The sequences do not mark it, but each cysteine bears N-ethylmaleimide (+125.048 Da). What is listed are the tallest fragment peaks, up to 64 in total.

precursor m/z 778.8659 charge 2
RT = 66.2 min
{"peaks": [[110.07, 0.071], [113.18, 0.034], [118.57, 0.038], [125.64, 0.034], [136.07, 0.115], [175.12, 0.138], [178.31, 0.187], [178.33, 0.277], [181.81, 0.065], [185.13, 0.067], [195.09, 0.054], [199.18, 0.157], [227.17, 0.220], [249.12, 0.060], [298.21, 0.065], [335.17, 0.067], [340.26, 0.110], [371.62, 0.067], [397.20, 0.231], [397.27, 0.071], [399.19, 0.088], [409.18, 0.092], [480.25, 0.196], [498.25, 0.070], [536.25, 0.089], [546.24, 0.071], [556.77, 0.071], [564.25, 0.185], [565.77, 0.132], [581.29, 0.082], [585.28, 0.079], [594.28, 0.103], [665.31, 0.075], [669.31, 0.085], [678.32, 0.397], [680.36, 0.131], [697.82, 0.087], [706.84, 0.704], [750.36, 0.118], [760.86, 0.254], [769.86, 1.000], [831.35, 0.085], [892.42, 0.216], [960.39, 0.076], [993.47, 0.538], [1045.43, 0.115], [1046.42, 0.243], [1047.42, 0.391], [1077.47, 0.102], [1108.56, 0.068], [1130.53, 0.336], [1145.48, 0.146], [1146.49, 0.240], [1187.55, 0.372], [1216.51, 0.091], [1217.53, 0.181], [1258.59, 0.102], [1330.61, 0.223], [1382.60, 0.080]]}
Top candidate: GSGPAGHTCAIYAAR (very strong, 99%)
Calculated mass: 1555.7202 Da
Error: -1.9 ppm
Share of listed intensity explained: 57%
Backbone bonds with an ion: 10 of 14
Cleavage: one end was not made by the enzyme
Marked peaks: y1 = 175.12, y4 = 480.25, y7 = 892.42, y8 = 993.47, y9 = 1130.53, y9++ = 565.77, y10 = 1187.55, y10++ = 594.28, y11 = 1258.59, y12++ = 678.32, y13++ = 706.84, y14++ = 750.36, b7 = 564.25, b11 = 1077.47, b14 = 1382.60, y9-H2O++ = 556.77, y10-H2O++ = 585.28, y12-H2O++ = 669.31, y13-H2O++ = 697.82, b6-H2O = 409.18, b7-H2O = 546.24, a7 = 536.25, p-H2O++ = 769.86, internal AI = 185.13, internal GH = 195.09, Imm-H = 110.07, Imm-Y = 136.07

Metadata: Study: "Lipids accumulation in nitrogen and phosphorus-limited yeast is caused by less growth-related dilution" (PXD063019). Organisms in this study: Yarrowia lipolytica and Rhodotorula toruloides. Sample details: strain: IFO0880; material: cells; method: label-free data-dependent acquisition, Orbitrap Fusion Lumos. Cleaved with trypsin. Fragmentation method: HCD.